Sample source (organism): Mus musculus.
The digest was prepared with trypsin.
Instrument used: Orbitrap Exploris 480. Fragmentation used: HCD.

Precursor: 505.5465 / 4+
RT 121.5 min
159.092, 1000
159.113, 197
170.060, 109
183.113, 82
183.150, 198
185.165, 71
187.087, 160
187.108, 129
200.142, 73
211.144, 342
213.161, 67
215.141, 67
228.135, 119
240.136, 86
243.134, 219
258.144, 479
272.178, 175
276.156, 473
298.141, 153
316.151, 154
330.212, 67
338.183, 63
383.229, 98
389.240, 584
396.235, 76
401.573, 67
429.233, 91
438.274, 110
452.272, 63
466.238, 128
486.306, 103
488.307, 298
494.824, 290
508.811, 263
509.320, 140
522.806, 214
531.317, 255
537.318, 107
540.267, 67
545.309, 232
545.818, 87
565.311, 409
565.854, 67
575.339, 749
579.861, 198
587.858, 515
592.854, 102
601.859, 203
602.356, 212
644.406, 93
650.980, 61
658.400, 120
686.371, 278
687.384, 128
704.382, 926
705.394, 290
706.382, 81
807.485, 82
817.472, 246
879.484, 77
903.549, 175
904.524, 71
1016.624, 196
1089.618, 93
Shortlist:
1. LNTHVKPLIWIESVIEK 0.99
Modified residues: none
Molecular formula: C95H155N23O25
Precursor mass error: +0.2 ppm
Share of listed intensity explained: 69%
Bonds covered: 11 of 16
Source protein: AP-1 complex subunit mu-1 (Ap1m1, P35585)
Protein positions: 269-285
Neutral mass: 2018.157 Da
Order not fixed by the main ion series: L1-N2, T3-H4, K6-L8, E16-K17
Annotated peaks:
- Imm-W, 159.092
- int(SV-CO), 159.113
- int(PL-CO), 183.150
- int(VI-CO), 185.165
- int(SV), 187.108
- a2, 200.142
- int(PL), 211.144
- int(VI), 213.161
- int(IE-CO), 215.141
- b2, 228.135
- int(IE), 243.134
- y2-H2O, 258.144
- y2, 276.156
- int(ESV-H2O), 298.141
- int(ESV), 316.151
- int(THV), 338.183
- y3, 389.240
- b10 3+, 401.573
- int(IESV), 429.233
- b8 2+, 452.272
- b4, 466.238
- y4, 488.307
- b9 2+, 508.811
- a5, 537.318
- b5, 565.311
- y5, 575.339
- b10-H2O 2+, 592.854
- b10 2+, 601.859
- b10 2+ 13C, 602.356
- b11 2+, 658.400
- y6-H2O, 686.371
- y6, 704.382
- y7, 817.472
- b8, 903.549
- b9, 1016.624